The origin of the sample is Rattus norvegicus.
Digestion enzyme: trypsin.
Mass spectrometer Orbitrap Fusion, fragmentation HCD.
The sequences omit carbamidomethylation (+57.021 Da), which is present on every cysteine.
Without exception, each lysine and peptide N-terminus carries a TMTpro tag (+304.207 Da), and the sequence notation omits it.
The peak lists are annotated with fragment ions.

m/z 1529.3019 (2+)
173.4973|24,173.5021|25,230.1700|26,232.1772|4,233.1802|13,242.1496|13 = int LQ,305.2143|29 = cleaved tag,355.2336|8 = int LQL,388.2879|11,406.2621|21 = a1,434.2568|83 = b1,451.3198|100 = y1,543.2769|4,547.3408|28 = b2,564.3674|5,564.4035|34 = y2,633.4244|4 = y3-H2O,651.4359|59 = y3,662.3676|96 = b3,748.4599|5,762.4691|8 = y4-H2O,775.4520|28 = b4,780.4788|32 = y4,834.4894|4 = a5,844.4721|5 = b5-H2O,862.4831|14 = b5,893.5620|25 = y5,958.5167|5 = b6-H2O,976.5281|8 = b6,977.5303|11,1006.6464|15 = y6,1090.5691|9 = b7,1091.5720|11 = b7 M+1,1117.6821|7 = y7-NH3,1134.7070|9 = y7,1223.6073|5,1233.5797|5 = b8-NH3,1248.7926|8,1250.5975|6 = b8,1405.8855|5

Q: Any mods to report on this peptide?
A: No reportable modification.

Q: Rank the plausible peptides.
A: ELDLSNNCMGDTGVLQLLESLK
Posterior probability: 99%

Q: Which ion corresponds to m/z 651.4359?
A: m/z 651.4359 is assigned as y3, that is, the last 3 residues (SLK), charge 1+.